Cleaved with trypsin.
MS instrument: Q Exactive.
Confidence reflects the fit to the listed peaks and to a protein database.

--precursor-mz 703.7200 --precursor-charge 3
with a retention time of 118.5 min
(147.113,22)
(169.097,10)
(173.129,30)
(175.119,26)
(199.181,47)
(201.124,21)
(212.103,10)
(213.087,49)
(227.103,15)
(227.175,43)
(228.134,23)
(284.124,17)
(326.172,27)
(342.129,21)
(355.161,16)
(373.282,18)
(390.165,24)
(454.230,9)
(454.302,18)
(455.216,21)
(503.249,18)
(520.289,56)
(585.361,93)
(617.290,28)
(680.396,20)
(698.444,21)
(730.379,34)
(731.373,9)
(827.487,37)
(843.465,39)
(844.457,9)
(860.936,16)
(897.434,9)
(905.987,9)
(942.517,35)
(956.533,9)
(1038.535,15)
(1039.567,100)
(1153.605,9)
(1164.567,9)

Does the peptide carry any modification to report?
No, none.

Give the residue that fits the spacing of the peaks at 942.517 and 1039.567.
The two peaks differ by 97.050; this matches proline (P), residue mass 97.053.

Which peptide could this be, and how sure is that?
LLINPEYINPDELPDILK (prob. 99%)

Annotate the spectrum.
147.11 [y1], 199.18 [a2], 212.10 [NP internal], 213.09 [PD internal], 227.10 [PE internal], 227.18 [b2], 228.13 [IN internal], 326.17 [LPD internal], 342.13 [PDE internal], 373.28 [y3], 390.17 [PEY internal], 454.23 [INPE internal], 454.30 [b4], 455.22 [PDEL internal], 503.25 [PEYI internal], 520.29 [y9++], 585.36 [y5], 617.29 [PEYIN internal], 680.40 [b6], 698.44 [y6], 827.49 [y7], 843.47 [b7], 942.52 [y8], 956.53 [b8], 1039.57 [y9], 1153.61 [y10]